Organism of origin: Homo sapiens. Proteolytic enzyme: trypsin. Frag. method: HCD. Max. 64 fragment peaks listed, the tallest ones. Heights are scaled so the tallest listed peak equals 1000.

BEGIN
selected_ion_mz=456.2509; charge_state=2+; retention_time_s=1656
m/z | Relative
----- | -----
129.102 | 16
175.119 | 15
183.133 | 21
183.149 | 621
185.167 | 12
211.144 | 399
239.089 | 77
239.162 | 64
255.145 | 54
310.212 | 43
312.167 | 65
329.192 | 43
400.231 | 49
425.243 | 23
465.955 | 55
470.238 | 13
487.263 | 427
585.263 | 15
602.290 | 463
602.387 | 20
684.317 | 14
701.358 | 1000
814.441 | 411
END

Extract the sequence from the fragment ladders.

The precursor has m/z 456.2509 and charge 2+, which gives a neutral mass of 910.487 Da.

y series, read from the C-terminus, beginning at water plus a proton (19.018):
y1 175.119: +156.101 = R
y3 329.192: +154.073 = a gap consistent with G + P
y4 400.231: +71.039 = A
y5 487.263: +87.032 = S
y6 602.290: +115.027 = D
y7 701.358: +99.068 = V
y8 814.441: +113.083 = L/I
From the final y ion to the full peptide (MH+): 97.05 = P

Here is the b series, read from the N-terminus and starting from a proton (1.007):
b2 211.144: +210.137 = a gap consistent with L/I + P
b3 310.212: +99.068 = V
b4 425.243: +115.031 = D

The steps fix PLVDSA{154.073}R, where a mass stands for residues that they leave open. Any L could be I.

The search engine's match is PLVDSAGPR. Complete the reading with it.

154.073 = GP (calculated 154.074)
Whole peptide: calculated 910.487 Da, measured 910.487.

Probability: 99%
Labelled peaks: 175.119 y1 | 183.149 a2 | 211.144 b2 | 255.145 y2-NH3 | 310.212 b3 | 312.167 y3-NH3 | 329.192 y3 | 400.231 y4 | 425.243 b4 | 470.238 y5-NH3 | 487.263 y5 | 585.263 y6-NH3 | 602.290 y6 | 701.358 y7 | 814.441 y8